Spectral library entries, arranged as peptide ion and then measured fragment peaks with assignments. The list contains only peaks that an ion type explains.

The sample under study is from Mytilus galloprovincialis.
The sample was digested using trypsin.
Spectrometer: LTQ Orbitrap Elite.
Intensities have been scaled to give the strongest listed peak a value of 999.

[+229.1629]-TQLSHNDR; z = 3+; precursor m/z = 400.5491
[101.071,57] imm. Q
[110.071,999] imm. H
[175.119,399] y1+
[225.098,125] SH internal
[230.170,335] intact tag
[252.108,78] HN internal
[273.119,58] y2-NH3+
[290.146,99] y2+
[303.223,71] a1+
[331.218,336] b1+
[387.162,115] y3-NH3+
[404.189,416] y3+
[431.281,160] a2+
[441.267,60] b2-H2O+
[459.277,842] b2+
[541.247,274] y4+
[544.365,130] a3+
[572.361,203] b3+
[611.255,75] y5-NH3+
[628.282,452] y5+
[631.397,68] a4+
[659.392,126] b4+
[741.362,80] y6+
[852.400,55] y7-NH3+
Conf.: 0.99

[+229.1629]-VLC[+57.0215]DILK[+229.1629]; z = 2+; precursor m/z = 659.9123
[230.171,999] intact tag
[301.244,243] a1+
[329.239,326] b1+
[376.276,321] y1+
[389.150,158] LC[+57.0215]D internal
[442.325,139] b2+
[489.360,207] y2+
[602.354,46] b3+
[602.448,140] y3+
[717.381,763] b4+
[717.469,90] y4+
[802.472,90] a5+
[830.464,261] b5+
[877.504,286] y5+
[943.548,171] b6+
[990.588,341] y6+
Conf.: 0.99

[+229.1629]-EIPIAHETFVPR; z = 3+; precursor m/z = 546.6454
[110.071,999] imm. H
[120.081,81] imm. F
[175.118,111] y1+
[230.170,746] intact tag
[255.145,246] y2-NH3+
[272.171,156] y2+
[359.213,296] b1+
[444.302,133] a2+
[472.297,901] b2+
[569.348,131] b3+
[619.358,540] y5+
[654.439,154] a4+
[682.435,435] b4+
[725.475,87] a5+
[748.400,415] y6+
[753.471,460] b5+
[885.460,148] y7+
[956.492,173] y8+
Conf.: 0.99

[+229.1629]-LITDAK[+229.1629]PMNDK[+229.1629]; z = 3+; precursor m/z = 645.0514
[230.170,999] intact tag
[315.260,186] a1+
[343.255,267] b1+
[376.276,301] y1+
[456.339,120] b2+
[672.413,234] b4+
[833.440,844] y5+
Conf.: 0.99

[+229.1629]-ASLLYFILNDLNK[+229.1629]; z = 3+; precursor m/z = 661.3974
[120.081,480] imm. F
[136.076,269] imm. Y
[230.171,325] intact tag
[490.319,149] y2+
[501.324,338] b3+
[603.404,107] y3+
[614.408,853] b4+
[718.431,89] y4+
[777.472,999] b5+
[815.452,81] y5-NH3+
[832.475,150] y5+
[841.495,95] y12++
[924.536,530] b6+
Conf.: 0.99